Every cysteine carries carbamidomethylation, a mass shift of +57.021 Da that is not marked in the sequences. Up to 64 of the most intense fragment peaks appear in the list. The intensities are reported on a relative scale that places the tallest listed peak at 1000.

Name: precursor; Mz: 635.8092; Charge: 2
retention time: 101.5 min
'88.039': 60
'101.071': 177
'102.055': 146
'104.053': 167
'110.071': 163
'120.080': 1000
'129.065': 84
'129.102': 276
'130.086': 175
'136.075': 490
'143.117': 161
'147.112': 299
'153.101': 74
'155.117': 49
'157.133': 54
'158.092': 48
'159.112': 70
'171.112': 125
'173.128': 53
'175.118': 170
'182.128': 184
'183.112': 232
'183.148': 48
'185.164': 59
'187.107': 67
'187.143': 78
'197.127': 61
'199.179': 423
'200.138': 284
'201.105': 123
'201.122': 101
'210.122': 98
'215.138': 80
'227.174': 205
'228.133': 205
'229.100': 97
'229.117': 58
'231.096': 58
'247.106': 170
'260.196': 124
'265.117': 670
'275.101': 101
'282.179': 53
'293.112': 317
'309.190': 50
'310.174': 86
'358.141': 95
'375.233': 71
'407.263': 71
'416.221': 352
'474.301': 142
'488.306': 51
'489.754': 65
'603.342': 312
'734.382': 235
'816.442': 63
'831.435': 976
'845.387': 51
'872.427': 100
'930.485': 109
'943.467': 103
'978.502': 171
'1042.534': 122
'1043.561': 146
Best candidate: EYFPMEVVTR
How sure: 99%
Modifications: none; Precursor mass error: -2.0 ppm; Intensity explained: 56%; Backbone bonds with an ion: 7 of 9; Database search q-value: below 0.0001; Protein's organism: Sparus aurata; Stretches of unproven order: E1-Y2, V8-T9
Ion assignments: {"120.080": "F immonium", "831.435": "y7", "265.117": "a2", "136.075": "Y immonium", "416.221": "y7^2", "293.112": "b2", "603.342": "y5", "734.382": "y6", "183.112": "internal VT-18", "978.502": "y8", "175.118": "y1", "104.053": "M immonium", "102.055": "a1", "474.301": "y4", "201.105": "internal PM-28", "201.122": "internal VT", "275.101": "b2-18", "229.100": "internal PM", "358.141": "internal PME", "375.233": "y3", "489.754": "y8^2", "229.117": "internal EV", "173.128": "internal VT-28", "158.092": "y1-17"}
Probable second peptide in the scan: QVVAGMNYFIK [z=2] - y1 147.112, b2 228.133, y2 260.196, y3 407.263, y7 872.427, y8 943.467, y9 1042.534

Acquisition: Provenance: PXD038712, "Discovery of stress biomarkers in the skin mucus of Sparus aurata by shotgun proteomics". Sample origin: Sparus aurata. Recorded for this sample: material: skin mucus; treatment: hypoxia. enzyme=trypsin. Mass spectrometer: Q Exactive.